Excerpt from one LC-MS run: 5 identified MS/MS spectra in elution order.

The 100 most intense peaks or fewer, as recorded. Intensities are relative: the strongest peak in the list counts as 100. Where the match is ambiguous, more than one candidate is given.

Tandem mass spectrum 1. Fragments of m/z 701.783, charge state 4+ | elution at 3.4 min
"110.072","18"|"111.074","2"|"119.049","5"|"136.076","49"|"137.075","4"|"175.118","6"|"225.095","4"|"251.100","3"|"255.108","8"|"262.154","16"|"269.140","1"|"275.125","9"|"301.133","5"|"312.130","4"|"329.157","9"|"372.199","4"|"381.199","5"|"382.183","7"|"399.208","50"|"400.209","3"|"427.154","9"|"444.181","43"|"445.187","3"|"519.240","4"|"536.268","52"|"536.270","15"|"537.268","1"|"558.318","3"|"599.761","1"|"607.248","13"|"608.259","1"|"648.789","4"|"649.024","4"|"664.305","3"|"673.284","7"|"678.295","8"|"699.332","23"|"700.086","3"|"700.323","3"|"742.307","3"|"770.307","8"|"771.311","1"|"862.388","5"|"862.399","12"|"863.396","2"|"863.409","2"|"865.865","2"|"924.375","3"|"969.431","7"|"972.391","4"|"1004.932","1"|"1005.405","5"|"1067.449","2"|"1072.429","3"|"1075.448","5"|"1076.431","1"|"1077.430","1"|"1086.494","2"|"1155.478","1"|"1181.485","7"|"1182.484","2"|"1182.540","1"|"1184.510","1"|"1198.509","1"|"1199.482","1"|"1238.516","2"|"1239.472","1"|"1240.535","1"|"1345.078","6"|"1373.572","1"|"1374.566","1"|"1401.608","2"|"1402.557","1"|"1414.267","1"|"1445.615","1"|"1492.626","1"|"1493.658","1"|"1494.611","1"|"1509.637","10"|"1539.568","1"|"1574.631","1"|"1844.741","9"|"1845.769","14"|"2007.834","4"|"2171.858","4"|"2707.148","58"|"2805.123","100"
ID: DRGDYYGGS(+79.97)LDRGDYGDYYHHSR [85%]; else DRGDYYGGSLDRGDY(+79.97)GDYYHHSR [15%]
Monoisotopic mass: 2803.1048 Da
Precursor neutral mass: 2803.103 Da
Labelled peaks (first sequence): 110.072 is imm(H) | 111.074 is imm(H)+i | 136.076 is imm(Y) | 175.118 is y1 | 255.108 is b2-NH3 | 262.154 is y2 | 275.125 is internal HH | 312.130 is b3-NH3 | 329.157 is b3 | 381.199 is y3-H2O | 382.183 is y3-NH3 | 399.208 is y3 | 400.209 is y3+i | 427.154 is b4-NH3 | 444.181 is b4 | 445.187 is b4+i | 519.240 is y4-NH3 | 536.268 is y4 | 537.268 is y4+i | 607.248 is b5 | 699.332 is y5 | 770.307 is b6 | 771.311 is b6+i | 862.399 is y6 | 863.396 is y6+i | 863.409 is y6+i | 1181.485 is b11-H3PO4 | 1182.484 is b11-H3PO4+i | 1402.557 is precursor^2 | 1509.637 is b14-H3PO4 | 1844.741 is b17-H3PO4 | 2007.834 is b18-H3PO4

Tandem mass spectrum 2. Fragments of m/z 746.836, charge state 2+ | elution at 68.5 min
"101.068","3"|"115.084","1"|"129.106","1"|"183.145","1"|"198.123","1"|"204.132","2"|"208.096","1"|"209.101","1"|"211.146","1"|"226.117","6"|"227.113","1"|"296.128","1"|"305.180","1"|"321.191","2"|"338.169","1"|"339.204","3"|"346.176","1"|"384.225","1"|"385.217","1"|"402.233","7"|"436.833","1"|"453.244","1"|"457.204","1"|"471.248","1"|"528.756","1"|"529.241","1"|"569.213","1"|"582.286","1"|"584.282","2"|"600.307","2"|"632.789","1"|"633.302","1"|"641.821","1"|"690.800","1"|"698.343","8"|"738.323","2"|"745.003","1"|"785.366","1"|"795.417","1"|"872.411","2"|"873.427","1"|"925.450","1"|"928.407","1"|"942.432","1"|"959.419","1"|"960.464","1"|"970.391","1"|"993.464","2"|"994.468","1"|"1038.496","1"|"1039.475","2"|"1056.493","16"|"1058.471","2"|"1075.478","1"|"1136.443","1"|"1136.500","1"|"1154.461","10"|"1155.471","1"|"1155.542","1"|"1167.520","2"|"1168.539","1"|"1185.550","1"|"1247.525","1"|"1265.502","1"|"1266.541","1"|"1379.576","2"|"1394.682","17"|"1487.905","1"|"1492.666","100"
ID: IPQPSSGQES(+79.97)PTGK [90%]; else IPQPSS(+79.97)GQESPTGK [5%]
Monoisotopic mass: 1491.6607 Da
Precursor neutral mass: 1491.657 Da
Labelled peaks (first sequence): 183.145 is a2 | 204.132 is y2 | 211.146 is b2 | 305.180 is y3 | 321.191 is b3-H2O | 339.204 is b3 | 384.225 is y4-H2O | 402.233 is y4 | 457.204 is internal PSSGQ | 471.248 is y5-H3PO4 | 528.756 is y11-H3PO4^2 | 569.213 is y11-NH3^2 | 600.307 is y6-H3PO4 | 738.323 is precursor-NH3^2 | 785.366 is y8-H3PO4 | 872.411 is y9-H3PO4 | 959.419 is y10-H3PO4 | 970.391 is y9 | 993.464 is b10-H3PO4 | 994.468 is b10-H3PO4+i | 1056.493 is y11-H3PO4 | 1136.443 is y11-H2O | 1154.461 is y11 | 1155.471 is y11+i | 1265.502 is y12-NH3 | 1379.576 is y13 | 1492.666 is precursor

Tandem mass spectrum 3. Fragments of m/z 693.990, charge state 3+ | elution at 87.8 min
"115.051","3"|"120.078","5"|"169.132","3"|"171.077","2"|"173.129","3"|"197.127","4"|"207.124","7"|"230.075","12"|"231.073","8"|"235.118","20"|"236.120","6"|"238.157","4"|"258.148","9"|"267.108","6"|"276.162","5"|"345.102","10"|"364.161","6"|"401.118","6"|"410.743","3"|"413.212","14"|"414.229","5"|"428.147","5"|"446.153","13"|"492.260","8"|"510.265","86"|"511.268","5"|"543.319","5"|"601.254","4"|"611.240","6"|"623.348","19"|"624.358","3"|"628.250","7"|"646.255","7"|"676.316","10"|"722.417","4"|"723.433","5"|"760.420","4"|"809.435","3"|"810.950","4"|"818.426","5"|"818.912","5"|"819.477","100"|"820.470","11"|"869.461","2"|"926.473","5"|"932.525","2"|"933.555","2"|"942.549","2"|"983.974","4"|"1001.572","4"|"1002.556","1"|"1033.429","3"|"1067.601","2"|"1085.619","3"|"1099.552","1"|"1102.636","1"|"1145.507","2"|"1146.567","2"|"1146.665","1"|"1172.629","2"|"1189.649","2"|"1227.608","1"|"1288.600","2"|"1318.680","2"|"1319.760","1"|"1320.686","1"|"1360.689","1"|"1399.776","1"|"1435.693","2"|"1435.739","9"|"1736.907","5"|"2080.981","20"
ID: GGDDTSIFSTS(+79.97)LPVLPHEK [95%]
Monoisotopic mass: 2078.9562 Da
Precursor neutral mass: 2078.948 Da
Labelled peaks: 115.051 is b2 | 120.078 is imm(F) | 169.132 is internal PV-CO | 197.127 is internal PV | 207.124 is internal PH-CO | 230.075 is b3 | 235.118 is internal PH | 236.120 is internal PH+i | 258.148 is y2-H2O | 267.108 is internal HE | 345.102 is b4 | 364.161 is internal PHE | 413.212 is y3 | 428.147 is b5-H2O | 446.153 is b5 | 492.260 is y4-H2O | 510.265 is y4 | 511.268 is y4+i | 623.348 is y5 | 628.250 is b7-H2O | 646.255 is b7 | 722.417 is y6 | 819.477 is y7 | 1001.572 is y9-H3PO4 | 1099.552 is y9 | 1102.636 is y10-H3PO4 | 1189.649 is y11-H3PO4

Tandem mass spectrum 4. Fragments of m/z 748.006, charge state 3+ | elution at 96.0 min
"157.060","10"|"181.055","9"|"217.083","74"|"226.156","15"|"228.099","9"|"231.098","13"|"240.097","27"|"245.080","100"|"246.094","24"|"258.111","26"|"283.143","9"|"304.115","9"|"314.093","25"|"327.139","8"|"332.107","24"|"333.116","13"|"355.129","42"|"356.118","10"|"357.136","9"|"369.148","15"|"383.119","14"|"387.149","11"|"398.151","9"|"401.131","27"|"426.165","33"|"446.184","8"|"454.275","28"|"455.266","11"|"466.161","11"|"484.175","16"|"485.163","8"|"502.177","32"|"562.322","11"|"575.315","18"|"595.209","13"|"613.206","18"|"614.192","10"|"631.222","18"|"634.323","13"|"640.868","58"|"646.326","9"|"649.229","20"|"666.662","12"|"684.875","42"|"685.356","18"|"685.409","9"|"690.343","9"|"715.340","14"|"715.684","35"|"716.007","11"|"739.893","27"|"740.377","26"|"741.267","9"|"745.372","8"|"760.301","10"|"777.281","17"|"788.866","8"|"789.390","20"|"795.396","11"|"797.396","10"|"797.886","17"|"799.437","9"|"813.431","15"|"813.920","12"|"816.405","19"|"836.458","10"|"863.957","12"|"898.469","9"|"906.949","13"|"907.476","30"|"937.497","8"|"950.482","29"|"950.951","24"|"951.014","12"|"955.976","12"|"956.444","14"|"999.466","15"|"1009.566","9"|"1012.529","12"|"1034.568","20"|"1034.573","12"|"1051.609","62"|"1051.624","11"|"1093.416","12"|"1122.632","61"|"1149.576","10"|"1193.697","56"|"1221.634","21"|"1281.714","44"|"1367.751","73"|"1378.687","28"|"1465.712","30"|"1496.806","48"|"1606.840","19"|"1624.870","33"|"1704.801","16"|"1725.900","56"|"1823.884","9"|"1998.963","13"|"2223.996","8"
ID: DESSTEQSSAAPTGSVRPLS(+79.97)R [95%]
Monoisotopic mass: 2240.9910 Da
Precursor neutral mass: 2240.996 Da
Labelled peaks: 217.083 is a2 | 231.098 is internal TE | 240.097 is internal EQ-H2O | 245.080 is b2 | 258.111 is internal EQ | 304.115 is a3 | 314.093 is b3-H2O | 332.107 is b3 | 401.131 is b4-H2O | 446.184 is internal STEQ | 454.275 is y4-H3PO4 | 502.177 is b5-H2O | 631.222 is b6-H2O | 640.868 is y13-H3PO4^2 | 646.326 is y12^2 | 649.229 is b6 | 690.343 is y5-H2O | 715.340 is precursor-H3PO4^3 | 777.281 is b7 | 788.866 is y15-NH3^2 | 797.396 is y15^2 | 906.949 is y18-H3PO4^2 | 950.482 is y19-H3PO4^2 | 950.951 is b19^2 | 999.466 is y19^2 | 1051.609 is y10-H3PO4 | 1093.416 is b11 | 1122.632 is y11-H3PO4 | 1149.576 is y10 | 1193.697 is y12-H3PO4 | 1367.751 is y14-H3PO4 | 1378.687 is y13 | 1465.712 is y14 | 1624.870 is y16-H3PO4 | 1704.801 is y16-H2O | 1725.900 is y17-H3PO4 | 1823.884 is y17

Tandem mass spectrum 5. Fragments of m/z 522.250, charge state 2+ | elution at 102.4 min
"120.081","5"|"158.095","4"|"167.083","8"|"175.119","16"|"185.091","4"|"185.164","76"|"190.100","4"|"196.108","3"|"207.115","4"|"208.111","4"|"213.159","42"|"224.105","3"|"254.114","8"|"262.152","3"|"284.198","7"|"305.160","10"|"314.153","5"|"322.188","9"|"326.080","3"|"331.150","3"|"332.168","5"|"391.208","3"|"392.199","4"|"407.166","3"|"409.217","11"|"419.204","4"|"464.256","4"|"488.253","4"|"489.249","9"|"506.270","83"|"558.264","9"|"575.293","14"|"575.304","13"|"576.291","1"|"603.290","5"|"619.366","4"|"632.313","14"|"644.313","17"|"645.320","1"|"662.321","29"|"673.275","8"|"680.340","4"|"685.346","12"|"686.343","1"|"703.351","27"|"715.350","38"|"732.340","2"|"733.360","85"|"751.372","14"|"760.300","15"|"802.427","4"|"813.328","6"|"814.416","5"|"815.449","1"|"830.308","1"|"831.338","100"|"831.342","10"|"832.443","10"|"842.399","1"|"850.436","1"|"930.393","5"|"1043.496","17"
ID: LVASS(+79.97)PSFR [99%]
Monoisotopic mass: 1042.4849 Da
Precursor neutral mass: 1042.485 Da
Labelled peaks: 120.081 is imm(F) | 158.095 is y1-NH3 | 175.119 is y1 | 185.091 is internal PS | 185.164 is a2 | 213.159 is b2 | 284.198 is b3 | 305.160 is y2-NH3 | 322.188 is y2 | 391.208 is y3-H2O | 392.199 is y3-NH3 | 407.166 is y7-H2O^2 | 409.217 is y3 | 488.253 is y4-H2O | 489.249 is y4-NH3 | 506.270 is y4 | 575.293 is y5-H3PO4 | 662.321 is y6-H3PO4 | 673.275 is y5 | 733.360 is y7-H3PO4 | 760.300 is y6 | 813.328 is y7-H2O | 831.338 is y7 | 832.443 is y8-H3PO4 | 930.393 is y8 | 1043.496 is precursor

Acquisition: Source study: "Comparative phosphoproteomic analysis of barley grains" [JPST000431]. The study asks how abscisic acid signalling through protein phosphorylation changes during after-ripening, when barley seed dormancy is lost. Phosphoproteomes of embryos from barley grains were compared. Conditions of this sample: organism: Hordeum vulgare; material: seed embryo; extract: phosphopeptide enrichment (HAMMOC). Cleaved with trypsin. The spectra were recorded on TripleTOF 5600.